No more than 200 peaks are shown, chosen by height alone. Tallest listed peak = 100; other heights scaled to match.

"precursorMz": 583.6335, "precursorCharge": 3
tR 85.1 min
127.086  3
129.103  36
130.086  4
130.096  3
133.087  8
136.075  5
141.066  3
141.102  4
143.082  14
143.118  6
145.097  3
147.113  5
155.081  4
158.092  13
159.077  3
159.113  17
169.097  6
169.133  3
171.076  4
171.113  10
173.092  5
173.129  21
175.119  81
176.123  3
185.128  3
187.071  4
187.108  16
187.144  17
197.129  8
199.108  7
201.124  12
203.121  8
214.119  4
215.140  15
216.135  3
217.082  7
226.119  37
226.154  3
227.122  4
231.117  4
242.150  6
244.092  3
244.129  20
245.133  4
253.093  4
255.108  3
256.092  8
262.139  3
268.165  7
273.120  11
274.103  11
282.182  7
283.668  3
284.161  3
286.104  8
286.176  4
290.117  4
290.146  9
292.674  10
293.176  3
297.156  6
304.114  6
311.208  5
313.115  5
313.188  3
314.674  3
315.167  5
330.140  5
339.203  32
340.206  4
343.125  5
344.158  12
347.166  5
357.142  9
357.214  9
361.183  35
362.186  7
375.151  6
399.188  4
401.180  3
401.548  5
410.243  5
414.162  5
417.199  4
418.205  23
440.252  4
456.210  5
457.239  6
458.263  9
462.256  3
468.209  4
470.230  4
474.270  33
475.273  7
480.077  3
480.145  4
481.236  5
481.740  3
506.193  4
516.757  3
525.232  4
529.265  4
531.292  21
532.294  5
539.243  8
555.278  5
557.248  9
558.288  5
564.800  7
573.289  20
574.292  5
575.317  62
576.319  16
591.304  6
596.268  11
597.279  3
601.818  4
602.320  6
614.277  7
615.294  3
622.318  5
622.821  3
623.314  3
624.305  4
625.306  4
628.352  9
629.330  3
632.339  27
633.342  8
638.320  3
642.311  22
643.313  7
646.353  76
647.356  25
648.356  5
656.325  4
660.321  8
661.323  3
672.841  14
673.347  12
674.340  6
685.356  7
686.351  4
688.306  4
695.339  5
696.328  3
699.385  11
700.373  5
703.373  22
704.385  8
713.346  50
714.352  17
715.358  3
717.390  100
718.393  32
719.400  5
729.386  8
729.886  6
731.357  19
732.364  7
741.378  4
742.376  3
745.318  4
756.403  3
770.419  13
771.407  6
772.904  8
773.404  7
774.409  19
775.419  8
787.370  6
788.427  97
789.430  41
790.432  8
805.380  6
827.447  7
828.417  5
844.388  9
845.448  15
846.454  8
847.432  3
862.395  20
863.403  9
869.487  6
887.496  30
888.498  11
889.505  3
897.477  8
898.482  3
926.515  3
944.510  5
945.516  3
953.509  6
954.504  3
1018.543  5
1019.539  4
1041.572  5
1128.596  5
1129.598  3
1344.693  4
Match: [Carbamidomethyl]-VSITDSAMVAAATLADR, more likely than not, 65%
Neutral mass: 1747.879 Da
Ion assignments: 129.103 (a1) | 141.066 (internal SA-H2O) | 143.082 (internal AA) | 143.118 (internal VA-CO) | 145.097 (internal AT-CO) | 155.081 (internal AT-H2O) | 158.092 (y1-NH3) | 159.077 (internal SA) | 171.113 (internal VA) | 173.092 (internal AT) | 173.129 (internal SI-CO) | 175.119 (y1) | 176.123 (y1 M+1) | 185.128 (internal LA) | 187.071 (internal AD) | 187.144 (internal IT-CO) | 197.129 (internal IT-H2O) | 201.124 (internal SI) | 203.121 (internal MV-CO) | 214.119 (internal AAA) | 215.140 (internal IT) | 216.135 (a2) | 217.082 (internal TD) | 226.119 (b2-H2O) | 227.122 (b2-H2O M+1) | 231.117 (internal MV) | 242.150 (internal VAA) | 244.129 (b2) | 245.133 (b2 M+1) | 256.092 (internal DSA-H2O) | 268.165 (internal ATL-H2O) | 273.120 (y2-NH3) | 274.103 (internal DSA) | 286.104 (internal TDS-H2O) | 286.176 (internal ATL) | 290.117 (internal SAM) | 290.146 (y2) | 304.114 (internal TDS) | 313.188 (internal VAAA) | 314.674 (y6-H2O++) | 315.167 (y6-NH3++) | 339.203 (b3-H2O) | 340.206 (b3-H2O M+1) | 344.158 (y3-NH3) | 357.214 (b3) | 361.183 (y3) | 362.186 (y3 M+1) | 375.151 (internal TDSA) | 417.199 (internal SITD) | 440.252 (b4-H2O) | 457.239 (y4-NH3) | 458.263 (b4) | 474.270 (y4) | 475.273 (y4 M+1) | 555.278 (b5-H2O) | 558.288 (y5-NH3) | 573.289 (b5) | 574.292 (b5 M+1) | 575.317 (y5) | 576.319 (y5 M+1) | 629.330 (y6-NH3) | 642.311 (b6-H2O) | 643.313 (b6-H2O M+1) | 646.353 (y6) | 647.356 (y6 M+1) | 648.356 (y6 M+2) | 660.321 (b6) | 661.323 (b6 M+1) | 699.385 (y7-H2O) | 713.346 (b7-H2O) | 714.352 (b7-H2O M+1) | 715.358 (b7-H2O M+2) | 717.390 (y7) | 718.393 (y7 M+1) | 719.400 (y7 M+2) | 731.357 (b7) | 732.364 (b7 M+1) | 770.419 (y8-H2O) | 771.407 (y8-NH3) | 788.427 (y8) | 789.430 (y8 M+1) | 790.432 (y8 M+2) | 844.388 (b8-H2O) | 862.395 (b8) | 863.403 (b8 M+1) | 869.487 (y9-H2O) | 887.496 (y9) | 888.498 (y9 M+1) | 889.505 (y9 M+2) | 1018.543 (y10) | 1019.539 (y10 M+1)

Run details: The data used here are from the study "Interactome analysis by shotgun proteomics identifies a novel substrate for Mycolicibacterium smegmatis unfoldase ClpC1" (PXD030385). Material from Mycolicibacterium smegmatis MC2 155 was analysed. Experimental condition: strain: MC2155; treatment: anti-FLAG co-immunoprecipitation. For digestion, trypsin was used. Instrument = Q Exactive.